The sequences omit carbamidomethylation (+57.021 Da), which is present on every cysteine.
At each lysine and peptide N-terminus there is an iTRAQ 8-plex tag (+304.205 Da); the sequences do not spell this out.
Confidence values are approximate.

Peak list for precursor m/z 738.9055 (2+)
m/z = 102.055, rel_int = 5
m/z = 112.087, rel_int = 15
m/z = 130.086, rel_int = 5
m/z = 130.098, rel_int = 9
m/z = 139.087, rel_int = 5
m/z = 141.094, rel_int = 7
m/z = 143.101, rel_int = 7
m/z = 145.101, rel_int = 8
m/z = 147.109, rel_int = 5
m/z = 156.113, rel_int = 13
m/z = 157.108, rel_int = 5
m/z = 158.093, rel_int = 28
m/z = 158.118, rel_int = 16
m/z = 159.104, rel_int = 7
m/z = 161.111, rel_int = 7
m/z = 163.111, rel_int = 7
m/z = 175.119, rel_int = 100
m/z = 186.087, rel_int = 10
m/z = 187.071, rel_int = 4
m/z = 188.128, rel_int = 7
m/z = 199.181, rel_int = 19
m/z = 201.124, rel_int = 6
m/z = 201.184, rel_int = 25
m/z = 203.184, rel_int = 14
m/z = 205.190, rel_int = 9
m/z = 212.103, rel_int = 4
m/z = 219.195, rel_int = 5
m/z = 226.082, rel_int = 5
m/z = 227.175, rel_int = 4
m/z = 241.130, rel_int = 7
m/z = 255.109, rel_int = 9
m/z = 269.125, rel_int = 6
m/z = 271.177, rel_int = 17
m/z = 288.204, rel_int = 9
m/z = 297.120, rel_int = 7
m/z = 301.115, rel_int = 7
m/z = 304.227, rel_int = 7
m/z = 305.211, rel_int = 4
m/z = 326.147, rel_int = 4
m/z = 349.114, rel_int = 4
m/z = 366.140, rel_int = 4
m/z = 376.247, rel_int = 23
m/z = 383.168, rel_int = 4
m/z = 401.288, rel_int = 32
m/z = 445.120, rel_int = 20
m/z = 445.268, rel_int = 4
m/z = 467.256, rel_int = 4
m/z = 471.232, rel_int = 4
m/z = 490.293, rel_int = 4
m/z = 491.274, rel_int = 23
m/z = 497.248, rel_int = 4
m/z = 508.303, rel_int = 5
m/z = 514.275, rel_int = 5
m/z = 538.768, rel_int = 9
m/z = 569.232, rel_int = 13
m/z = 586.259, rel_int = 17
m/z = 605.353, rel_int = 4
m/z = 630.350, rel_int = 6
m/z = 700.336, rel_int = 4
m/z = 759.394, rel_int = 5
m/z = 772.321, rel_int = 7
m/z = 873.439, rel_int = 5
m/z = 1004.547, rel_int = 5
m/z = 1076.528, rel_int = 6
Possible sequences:
  ADRENADIIR: very strong
Modifications: only the fixed ones; Explained intensity: 46%; Backbone bonds with an ion: 5 of 9
Ion assignments: imm. E (102.06); imm. R-NH3 (112.09); y1-H2O (157.11); y1-NH3 (158.09); y1 (175.12); y2-NH3 (271.18); y2 (288.20); internal NAD (301.12); intact tag (305.21); b1 (376.25); y3 (401.29); internal RENA (471.23); b2 (491.27); b7^2 (538.77); b3-NH3 (630.35); b4-NH3 (759.39); b5-NH3 (873.44); b7 (1076.53)

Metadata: Sample species: Rattus rattus. Conditions of this sample: material: INS-1E insulinoma cells; strain: INS-1E. Digestion: trypsin. Mass spectrometer: LTQ Orbitrap Velos. Fragmentation method: HCD.